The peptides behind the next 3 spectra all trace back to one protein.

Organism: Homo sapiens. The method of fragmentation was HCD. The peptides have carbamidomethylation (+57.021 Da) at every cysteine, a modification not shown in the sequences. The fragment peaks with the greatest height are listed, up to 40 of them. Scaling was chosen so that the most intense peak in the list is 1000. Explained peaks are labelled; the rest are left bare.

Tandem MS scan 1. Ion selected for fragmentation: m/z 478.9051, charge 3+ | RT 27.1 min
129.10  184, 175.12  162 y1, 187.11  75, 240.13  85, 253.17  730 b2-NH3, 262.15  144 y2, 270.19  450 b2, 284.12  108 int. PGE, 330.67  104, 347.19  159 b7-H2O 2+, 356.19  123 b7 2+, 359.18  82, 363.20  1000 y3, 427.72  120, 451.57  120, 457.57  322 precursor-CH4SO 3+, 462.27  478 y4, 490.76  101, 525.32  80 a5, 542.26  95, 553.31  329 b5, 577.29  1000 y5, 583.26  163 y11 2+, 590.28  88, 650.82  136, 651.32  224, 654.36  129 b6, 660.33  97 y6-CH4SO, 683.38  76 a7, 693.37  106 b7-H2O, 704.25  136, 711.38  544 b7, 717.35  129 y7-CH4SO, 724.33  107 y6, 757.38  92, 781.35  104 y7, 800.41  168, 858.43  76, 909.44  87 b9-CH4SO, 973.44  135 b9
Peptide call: IRPGETGM[+15.9949]DVTSR
Estimated confidence: 0.99

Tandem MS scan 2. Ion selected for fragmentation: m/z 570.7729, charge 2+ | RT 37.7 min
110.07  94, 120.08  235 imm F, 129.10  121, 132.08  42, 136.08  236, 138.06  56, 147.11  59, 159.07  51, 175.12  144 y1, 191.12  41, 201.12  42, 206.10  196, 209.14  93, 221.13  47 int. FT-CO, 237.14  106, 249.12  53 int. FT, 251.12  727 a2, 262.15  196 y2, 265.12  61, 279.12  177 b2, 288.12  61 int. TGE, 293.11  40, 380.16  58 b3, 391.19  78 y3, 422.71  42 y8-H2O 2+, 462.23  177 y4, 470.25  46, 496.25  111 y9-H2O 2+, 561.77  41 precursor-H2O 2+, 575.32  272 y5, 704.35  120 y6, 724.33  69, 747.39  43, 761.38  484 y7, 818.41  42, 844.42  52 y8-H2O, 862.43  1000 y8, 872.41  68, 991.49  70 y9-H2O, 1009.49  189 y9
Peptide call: MFTGELAESR
Estimated confidence: 0.99

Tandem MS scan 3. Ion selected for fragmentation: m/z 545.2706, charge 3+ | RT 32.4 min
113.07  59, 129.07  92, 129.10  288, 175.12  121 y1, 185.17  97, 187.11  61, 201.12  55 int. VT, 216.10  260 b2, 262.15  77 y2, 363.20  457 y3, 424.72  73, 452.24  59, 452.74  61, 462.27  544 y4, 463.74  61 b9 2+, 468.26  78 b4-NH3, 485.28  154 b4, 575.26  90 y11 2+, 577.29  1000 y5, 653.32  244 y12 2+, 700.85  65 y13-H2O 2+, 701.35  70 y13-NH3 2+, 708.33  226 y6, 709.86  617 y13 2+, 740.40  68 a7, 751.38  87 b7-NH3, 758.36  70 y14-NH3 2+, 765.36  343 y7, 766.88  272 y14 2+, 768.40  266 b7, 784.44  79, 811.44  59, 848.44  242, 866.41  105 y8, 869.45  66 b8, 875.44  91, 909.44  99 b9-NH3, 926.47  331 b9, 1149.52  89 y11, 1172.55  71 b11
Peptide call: TNIRPGETGMDVTSR
Estimated confidence: 0.99

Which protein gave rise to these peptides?
Kelch-like protein 20 (KLHL20, Q9Y2M5).

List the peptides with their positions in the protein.
TNIRPGETGMDVTSR (10-24), IRPGETGMDVTSR (12-24), MFTGELAESR (96-105).

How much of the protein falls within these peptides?
The covered part amounts to 25 of 609 residues (4%).